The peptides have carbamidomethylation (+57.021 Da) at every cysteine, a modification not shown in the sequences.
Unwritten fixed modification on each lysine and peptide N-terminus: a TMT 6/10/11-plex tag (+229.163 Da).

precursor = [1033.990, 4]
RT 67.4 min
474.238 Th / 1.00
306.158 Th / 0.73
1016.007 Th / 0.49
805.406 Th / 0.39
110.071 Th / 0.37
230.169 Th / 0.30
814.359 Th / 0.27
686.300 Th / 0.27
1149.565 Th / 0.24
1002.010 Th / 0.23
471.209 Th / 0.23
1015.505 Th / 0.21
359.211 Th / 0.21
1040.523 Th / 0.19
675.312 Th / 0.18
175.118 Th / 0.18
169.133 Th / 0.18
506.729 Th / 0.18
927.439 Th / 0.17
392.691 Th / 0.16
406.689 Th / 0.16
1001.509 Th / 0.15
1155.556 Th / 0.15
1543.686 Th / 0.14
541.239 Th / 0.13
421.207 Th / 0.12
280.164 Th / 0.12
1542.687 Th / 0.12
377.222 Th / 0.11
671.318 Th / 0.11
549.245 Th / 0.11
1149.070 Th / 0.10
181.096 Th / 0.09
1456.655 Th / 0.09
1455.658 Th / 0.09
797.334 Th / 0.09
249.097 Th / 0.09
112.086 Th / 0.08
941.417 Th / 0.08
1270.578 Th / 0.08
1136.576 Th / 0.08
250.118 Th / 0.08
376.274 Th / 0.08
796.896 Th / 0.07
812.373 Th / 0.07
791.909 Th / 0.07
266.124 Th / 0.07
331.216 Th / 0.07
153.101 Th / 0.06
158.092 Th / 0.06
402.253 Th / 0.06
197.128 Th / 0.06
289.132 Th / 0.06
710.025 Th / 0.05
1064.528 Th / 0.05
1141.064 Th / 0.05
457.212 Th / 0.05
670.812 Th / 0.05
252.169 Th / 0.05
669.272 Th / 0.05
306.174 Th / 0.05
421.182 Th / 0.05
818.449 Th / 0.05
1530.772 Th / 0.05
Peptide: EN[Deamidated]GS[Phospho]GHEASLQLRPPPEPSTPVSGQDDLIQHQDMR
Confidence: strong, 90%
Modifications: deamidation on N2 and phosphorylation on S4
Elemental formula: C167[13C]4H272N50[15N]O64PS
Monoisotopic mass: 4131.9160 Da
Intensity explained: 62%
Cleavages seen: 15 of 34
Taxon: Homo sapiens
Observed mass: 4131.931 Da
Fragment assignments: 474.24 (b(2)), 306.16 (y(2)), 110.07 (imm. H), 230.17 (tag ion), 814.36 (y(6)), 686.30 (y(5)), 1149.57 (b(20)-H3PO4(2+) isotope), 359.21 (b(1)), 1040.52 (y(8)), 675.31 (y(18)(3+)), 175.12 (y(1)), 169.13 (int. PV-CO), 927.44 (y(7)), 1155.56 (y(9)), 1543.69 (y(13) isotope), 541.24 (b(9)-H3PO4(2+)), 421.21 (int. PPPE), 1542.69 (y(13)), 549.25 (y(4)), 1149.07 (b(20)-H3PO4(2+)), 1456.66 (y(12) isotope), 1455.66 (y(12)), 797.33 (y(6)-NH3), 112.09 (imm. R-NH3), 1270.58 (y(10)), 812.37 (y(14)-H2O(2+)), 266.12 (int. QH), 331.22 (a(1)), 158.09 (y(1)-NH3), 197.13 (int. PV), 289.13 (y(2)-NH3), 457.21 (b(2)-NH3), 669.27 (y(5)-NH3), 421.18 (y(3))

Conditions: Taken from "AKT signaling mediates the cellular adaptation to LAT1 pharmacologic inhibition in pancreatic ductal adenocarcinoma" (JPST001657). Source species: Homo sapiens. The protease used was trypsin. The instrument in this experiment was Q Exactive.